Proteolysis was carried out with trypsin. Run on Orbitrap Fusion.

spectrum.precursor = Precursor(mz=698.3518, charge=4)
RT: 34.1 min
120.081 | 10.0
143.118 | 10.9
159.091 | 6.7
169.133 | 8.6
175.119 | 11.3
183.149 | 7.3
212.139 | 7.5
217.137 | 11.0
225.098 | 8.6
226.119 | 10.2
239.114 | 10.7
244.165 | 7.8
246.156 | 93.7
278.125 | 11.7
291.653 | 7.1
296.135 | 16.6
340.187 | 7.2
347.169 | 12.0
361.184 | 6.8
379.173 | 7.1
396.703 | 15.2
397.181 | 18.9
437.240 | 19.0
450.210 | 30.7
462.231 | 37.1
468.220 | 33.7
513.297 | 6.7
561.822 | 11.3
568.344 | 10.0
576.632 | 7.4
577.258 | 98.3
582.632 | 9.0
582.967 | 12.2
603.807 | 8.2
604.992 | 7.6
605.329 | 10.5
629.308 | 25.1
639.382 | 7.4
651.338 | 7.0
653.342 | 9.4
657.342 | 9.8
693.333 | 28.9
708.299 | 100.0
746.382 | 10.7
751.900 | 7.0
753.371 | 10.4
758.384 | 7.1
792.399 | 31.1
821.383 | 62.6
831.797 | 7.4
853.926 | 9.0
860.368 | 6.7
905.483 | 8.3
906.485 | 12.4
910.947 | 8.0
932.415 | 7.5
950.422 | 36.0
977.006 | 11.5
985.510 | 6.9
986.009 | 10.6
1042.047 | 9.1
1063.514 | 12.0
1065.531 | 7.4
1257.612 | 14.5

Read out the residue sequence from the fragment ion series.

Converting the precursor at m/z 698.3518 (4+) to neutral mass gives 2789.378 Da.

y series, reading in from the C-terminus, initial value water plus a proton (19.018):
y1 175.119: +156.101 = R
y2 246.156: +71.037 = A
y3 361.184: +115.028 = D
y4 462.231: +101.047 = T
y5 577.258: +115.027 = D
y6 708.299: +131.041 = M
y7 821.383: +113.084 = L/I
y8 950.422: +129.039 = E
y9 1063.514: +113.092 = L/I
y11 1257.612: +194.098 = a gap, perhaps G + H, or P + P
What is left from the last y ion to MH+: 1532.77 = a gap, not read here

Take a proton (1.007) as the start and read the b series from the N-terminus:
b? 296.135: +295.128 = a gap, not read here
b? 397.181: +101.046 = T
b? 468.220: +71.039 = A
b? 693.333: +225.113 = a gap, perhaps P + Q
b? 792.399: +99.066 = V
b? 905.483: +113.084 = L/I

Given the precursor mass, the b ion at 905.483 and the y ion at 1257.612 break bonds that are 628.30 apart: a gap, not read here

Putting the steps together: <gap 295.128>TA<gap 225.113>VL<gap 628.30><gap 194.098>LELMDTDAR. This is not a full sequence. Leu and Ile weigh the same, so both are written L.

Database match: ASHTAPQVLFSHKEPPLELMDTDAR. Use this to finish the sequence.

295.128 Da is ASH, whose residues add up to 295.128.
225.113 Da is PQ, whose residues add up to 225.111.
628.30 Da is FSHKE, whose residues add up to 628.297.
194.098 Da is PP, whose residues add up to 194.106.
Whole peptide: calculated 2789.381 Da, measured 2789.378.

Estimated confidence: almost certain
Labelled peaks: 120.081: immonium F, 175.119: y1, 225.098: internal-SH, 226.119: internal-PQ, 239.114: internal-HT, 246.156: y2, 278.125: b3-H2O, 296.135: b3, 340.187: internal-PLE, 347.169: b7^2, 361.184: y3, 379.173: b4-H2O, 396.703: b8^2, 397.181: b4, 437.240: internal-EPPL, 450.210: b5-H2O, 462.231: y4, 468.220: b5, 576.632: b16^3, 577.258: y5, 629.308: y11^2, 657.342: b18^3, 693.333: b7, 708.299: y6, 758.384: b14-H2O^2, 792.399: b8, 821.383: y7, 905.483: b9, 932.415: y8-H2O, 950.422: y8, 985.510: b18^2, 986.009: b18^2 isotope, 1042.047: b19^2, 1063.514: y9, 1257.612: y11